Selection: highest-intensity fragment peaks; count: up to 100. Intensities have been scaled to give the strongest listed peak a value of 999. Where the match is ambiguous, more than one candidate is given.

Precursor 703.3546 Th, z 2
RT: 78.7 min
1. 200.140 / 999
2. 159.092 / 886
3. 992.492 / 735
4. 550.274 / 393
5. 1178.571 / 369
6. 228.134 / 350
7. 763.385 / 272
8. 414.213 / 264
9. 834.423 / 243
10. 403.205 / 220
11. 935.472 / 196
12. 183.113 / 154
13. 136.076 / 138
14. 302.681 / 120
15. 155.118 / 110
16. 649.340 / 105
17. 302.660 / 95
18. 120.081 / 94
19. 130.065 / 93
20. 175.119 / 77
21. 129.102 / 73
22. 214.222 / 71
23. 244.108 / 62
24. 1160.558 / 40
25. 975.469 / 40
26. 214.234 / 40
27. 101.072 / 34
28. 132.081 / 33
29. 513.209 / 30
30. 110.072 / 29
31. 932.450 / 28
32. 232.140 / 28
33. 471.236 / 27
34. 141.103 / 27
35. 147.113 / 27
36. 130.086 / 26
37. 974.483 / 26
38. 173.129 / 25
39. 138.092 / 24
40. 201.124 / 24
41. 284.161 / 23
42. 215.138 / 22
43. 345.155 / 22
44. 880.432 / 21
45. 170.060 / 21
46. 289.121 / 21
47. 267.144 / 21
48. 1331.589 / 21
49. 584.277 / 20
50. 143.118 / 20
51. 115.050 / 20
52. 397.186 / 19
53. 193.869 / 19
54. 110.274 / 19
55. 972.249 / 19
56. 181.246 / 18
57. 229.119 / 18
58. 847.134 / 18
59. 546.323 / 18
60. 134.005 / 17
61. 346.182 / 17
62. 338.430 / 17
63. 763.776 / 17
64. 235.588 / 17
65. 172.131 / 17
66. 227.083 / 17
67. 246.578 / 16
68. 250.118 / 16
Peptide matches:
- NLWGTANVFGNGR (prob. 0.99)
Modified residues: none
Calculated mass: 1404.6898 Da
Share of listed intensity explained: 77%
Residues the ladder does not order: N1-L2
Interpreted peaks: a2 (200.140); imm(W) (159.092); y10 (992.492); y5 (550.274); y11 (1178.571); b2 (228.134); y7 (763.385); b3 (414.213); y8 (834.423); y4 (403.205); y9 (935.472); y6 (649.340); imm(F) (120.081); y1 (175.119); int(WG) (244.108); y11-H2O (1160.558); y10-NH3 (975.469); y2 (232.140); b4 (471.236); y10-H2O (974.483); int(WGT) (345.155); b3-NH3 (397.186); y3 (346.182)

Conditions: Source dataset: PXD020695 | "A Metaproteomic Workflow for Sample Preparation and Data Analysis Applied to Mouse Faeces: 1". Sample details: organism: mouse gut metagenome; material: faeces. The protein sample was treated with trypsin for digestion. Precursors were fragmented using HCD; instrument: Q Exactive HF.